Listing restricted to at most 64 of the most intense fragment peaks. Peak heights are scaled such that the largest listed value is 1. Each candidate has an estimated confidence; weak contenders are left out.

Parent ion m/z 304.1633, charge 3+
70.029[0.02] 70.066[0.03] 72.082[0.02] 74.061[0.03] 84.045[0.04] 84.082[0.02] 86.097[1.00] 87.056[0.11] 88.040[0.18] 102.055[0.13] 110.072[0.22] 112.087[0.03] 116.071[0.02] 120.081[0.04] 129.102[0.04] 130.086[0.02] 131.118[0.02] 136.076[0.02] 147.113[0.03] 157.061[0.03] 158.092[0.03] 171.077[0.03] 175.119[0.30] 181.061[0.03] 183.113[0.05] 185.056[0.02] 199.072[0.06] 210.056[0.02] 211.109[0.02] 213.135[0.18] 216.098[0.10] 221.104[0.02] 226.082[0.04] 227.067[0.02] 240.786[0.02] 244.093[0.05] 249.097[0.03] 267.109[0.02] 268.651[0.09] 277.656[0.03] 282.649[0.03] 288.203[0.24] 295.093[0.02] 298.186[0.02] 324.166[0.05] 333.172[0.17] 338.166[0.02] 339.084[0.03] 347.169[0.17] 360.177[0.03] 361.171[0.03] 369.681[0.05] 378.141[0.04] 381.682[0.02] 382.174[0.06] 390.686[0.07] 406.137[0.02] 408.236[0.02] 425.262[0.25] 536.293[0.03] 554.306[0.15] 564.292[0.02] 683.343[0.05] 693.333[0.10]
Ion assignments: 84.045 Imm-E-H2O, 86.097 Imm-L/I, 87.056 Imm-N, 102.055 Imm-E, 110.072 Imm-H, 112.087 Imm-R-NH3, 158.092 y1-NH3+, 175.119 y1+, 211.109 b2-NH3+, 213.135 y3++, 216.098 internal NE-CO, 226.082 internal NE-H2O, 244.093 internal NE, 249.097 internal EH-H2O, 267.109 internal EH, 268.651 y4-H2O++, 277.656 y4++, 288.203 y2+, 333.172 y5-H2O++, 390.686 y6-NH3++, 408.236 y3-NH3+, 425.262 y3+, 536.293 y4-H2O+, 554.306 y4+, 683.343 y5+
Putative peptide: LNEEHLR
Match probability: 0.99
Also possible: none in contention
Mass error: +1.4 ppm
Share of listed intensity explained: 69%
Bond coverage: 5 of 6
Protein match: Myosin regulatory light chain (mlc-4, Q09510)
Protein positions: 118-124
Protein's organism: Caenorhabditis elegans

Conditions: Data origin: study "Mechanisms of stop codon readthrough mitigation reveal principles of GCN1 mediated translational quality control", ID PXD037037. The study's record names Caenorhabditis elegans and Homo sapiens. The digesting enzyme was trypsin. The peptide ions were fragmented by HCD; the mass spectrometer was Q Exactive HF.